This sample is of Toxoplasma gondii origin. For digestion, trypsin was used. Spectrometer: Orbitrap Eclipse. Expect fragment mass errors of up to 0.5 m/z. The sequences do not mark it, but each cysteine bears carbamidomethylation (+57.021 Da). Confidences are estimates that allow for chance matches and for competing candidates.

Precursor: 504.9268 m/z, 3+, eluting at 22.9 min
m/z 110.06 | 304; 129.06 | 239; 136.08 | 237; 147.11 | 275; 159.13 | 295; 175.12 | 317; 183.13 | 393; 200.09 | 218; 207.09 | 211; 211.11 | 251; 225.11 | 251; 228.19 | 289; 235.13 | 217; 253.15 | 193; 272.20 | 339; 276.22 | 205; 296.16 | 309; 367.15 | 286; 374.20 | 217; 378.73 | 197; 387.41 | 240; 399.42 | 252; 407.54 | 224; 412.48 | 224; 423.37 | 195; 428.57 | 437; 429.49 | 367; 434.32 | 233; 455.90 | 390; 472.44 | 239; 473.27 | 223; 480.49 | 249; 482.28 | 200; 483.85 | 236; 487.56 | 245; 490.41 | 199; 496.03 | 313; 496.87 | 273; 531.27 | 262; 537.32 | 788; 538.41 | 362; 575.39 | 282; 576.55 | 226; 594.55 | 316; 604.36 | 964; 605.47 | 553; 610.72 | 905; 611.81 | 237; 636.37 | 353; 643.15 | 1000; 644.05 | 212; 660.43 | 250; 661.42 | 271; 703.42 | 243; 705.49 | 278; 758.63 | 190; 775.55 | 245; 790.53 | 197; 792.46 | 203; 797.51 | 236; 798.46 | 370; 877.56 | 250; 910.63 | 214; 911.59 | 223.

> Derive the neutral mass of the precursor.
1511.759 Da, i.e. (m/z − 1.00728) × 3.

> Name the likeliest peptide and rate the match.
- SHAALGVSSVGAAEEK - almost certain, 99%

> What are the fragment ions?
110.06 is H immonium, 147.11 is y1, 207.09 is b2-H2O, 225.11 is b2, 276.22 is y2, 296.16 is b3, 367.15 is b4, 483.85 is b11++, 537.32 is b6, 538.41 is b6 13C, 604.36 is y6, 636.37 is b7, 703.42 is y7, 790.53 is y8, 792.46 is b9-H2O, 877.56 is y9

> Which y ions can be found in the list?
y1, y2, y6, y7, y8 and y9.

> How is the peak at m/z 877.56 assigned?
What appears at m/z 877.56 is y9, namely the last 9 residues (SSVGAAEEK), charge 1+.

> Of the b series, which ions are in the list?
b2, b3, b4, b6, b7 and b11.